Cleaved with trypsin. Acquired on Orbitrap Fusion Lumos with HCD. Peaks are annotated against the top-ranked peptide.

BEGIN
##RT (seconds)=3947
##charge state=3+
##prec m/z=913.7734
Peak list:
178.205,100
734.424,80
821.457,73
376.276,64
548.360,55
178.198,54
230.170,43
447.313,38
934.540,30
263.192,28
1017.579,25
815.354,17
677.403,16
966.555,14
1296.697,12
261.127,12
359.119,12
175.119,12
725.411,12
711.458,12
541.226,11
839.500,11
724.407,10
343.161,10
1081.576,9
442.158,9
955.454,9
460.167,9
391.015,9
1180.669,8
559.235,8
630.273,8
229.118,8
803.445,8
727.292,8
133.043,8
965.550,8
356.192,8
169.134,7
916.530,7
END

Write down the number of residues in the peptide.
Length: 25 residues.

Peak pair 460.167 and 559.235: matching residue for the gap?
Delta = 99.068; match: valine (V) (residue mass 99.068).

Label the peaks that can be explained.
y1+ (376.28) | y2+ (447.31) | y3+ (548.36) | y4+ (677.40) | y5+ (734.42) | y6+ (821.46) | y7+ (934.54) | y8+ (1081.58) | b5+ (460.17) | b6+ (559.24) | b7+ (630.27) | b9+ (815.35) | y6-H2O+ (803.45) | y7-H2O+ (916.53) | y8-CH4SO+ (1017.58) | b5-H2O+ (442.16) | b6-H2O+ (541.23) | b8-NH3+ (727.29) | internal LD (229.12) | internal IM(+15.99) (261.13) | internal VANA (356.19) | internal DGAD (359.12) | immonium C(cam) (133.04) | whole tag (230.17)

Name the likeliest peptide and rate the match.
AEGSDVANAVLDGADC(+57.02)IM(+15.99)LSGETAK(+229.16) (confident)

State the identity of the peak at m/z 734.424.
The signal at m/z 734.424 corresponds to y5+, namely the last 5 residues (GETAK), charge 1+.